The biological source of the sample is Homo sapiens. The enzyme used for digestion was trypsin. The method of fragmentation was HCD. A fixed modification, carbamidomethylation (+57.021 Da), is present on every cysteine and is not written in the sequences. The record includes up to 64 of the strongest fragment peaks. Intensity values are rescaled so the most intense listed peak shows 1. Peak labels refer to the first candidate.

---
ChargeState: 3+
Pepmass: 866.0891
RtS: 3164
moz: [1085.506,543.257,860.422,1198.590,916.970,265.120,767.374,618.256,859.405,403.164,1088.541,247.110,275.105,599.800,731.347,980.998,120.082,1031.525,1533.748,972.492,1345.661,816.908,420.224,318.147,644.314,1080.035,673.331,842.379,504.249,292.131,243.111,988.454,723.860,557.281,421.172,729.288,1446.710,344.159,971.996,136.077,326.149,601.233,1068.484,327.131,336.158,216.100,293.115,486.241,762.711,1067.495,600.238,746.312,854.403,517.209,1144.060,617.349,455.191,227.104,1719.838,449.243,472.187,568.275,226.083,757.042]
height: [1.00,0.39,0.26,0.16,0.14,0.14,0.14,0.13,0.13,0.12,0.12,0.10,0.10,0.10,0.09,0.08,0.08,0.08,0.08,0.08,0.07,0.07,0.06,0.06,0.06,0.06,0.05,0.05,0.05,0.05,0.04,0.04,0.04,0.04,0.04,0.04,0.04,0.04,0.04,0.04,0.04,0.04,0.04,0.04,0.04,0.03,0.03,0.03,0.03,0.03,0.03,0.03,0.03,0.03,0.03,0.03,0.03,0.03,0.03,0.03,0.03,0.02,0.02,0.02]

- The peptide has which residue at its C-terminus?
  That is arginine (R).

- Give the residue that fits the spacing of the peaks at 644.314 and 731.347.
  The peaks are 87.033 apart, matching serine (S) with residue mass 87.032.

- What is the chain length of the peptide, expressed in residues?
  A total of 23 residues.

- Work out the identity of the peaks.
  [(420.22, "y4"), (557.28, "y5"), (644.31, "y6"), (731.35, "y7"), (859.41, "y8"), (988.45, "y9"), (1085.51, "y10"), (543.26, "y10++"), (1198.59, "y11"), (599.80, "y11++"), (1345.66, "y12"), (673.33, "y12++"), (1446.71, "y13"), (723.86, "y13++"), (1533.75, "y14"), (767.37, "y14++"), (816.91, "y15++"), (1719.84, "y16"), (860.42, "y16++"), (916.97, "y17++"), (981.00, "y18++"), (1031.53, "y19++"), (1088.54, "y20++"), (293.12, "b2"), (421.17, "b3"), (842.38, "y8-NH3"), (1067.50, "y10-H2O"), (1068.48, "y10-NH3"), (972.00, "y18-H2O++"), (972.49, "y18-NH3++"), (1080.04, "y20-NH3++"), (1144.06, "y21-NH3++"), (275.11, "b2-H2O"), (403.16, "b3-H2O"), (517.21, "b4-H2O"), (618.26, "b5-H2O"), (746.31, "b6-H2O"), (265.12, "a2"), (216.10, "internal NT"), (227.10, "internal PE"), (243.11, "internal QN"), (292.13, "internal YQ"), (318.15, "internal STF-H2O"), (326.15, "internal QNT-H2O"), (336.16, "internal STF"), (344.16, "internal QNT"), (449.24, "internal STFL"), (120.08, "imm. F"), (136.08, "imm. Y")]

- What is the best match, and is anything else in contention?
  EYQNTQLSVSTFLPEQSSHGTSR, 0.99

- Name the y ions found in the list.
  y4, y5, y6, y7, y8, y9, y10, y11, y12, y13, y14, y15, y16, y17, y18, y19 and y20.

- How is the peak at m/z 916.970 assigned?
  mz=916.970; ion=y17++; description=the last 17 residues (LSVSTFLPEQSSHGTSR), charge 2+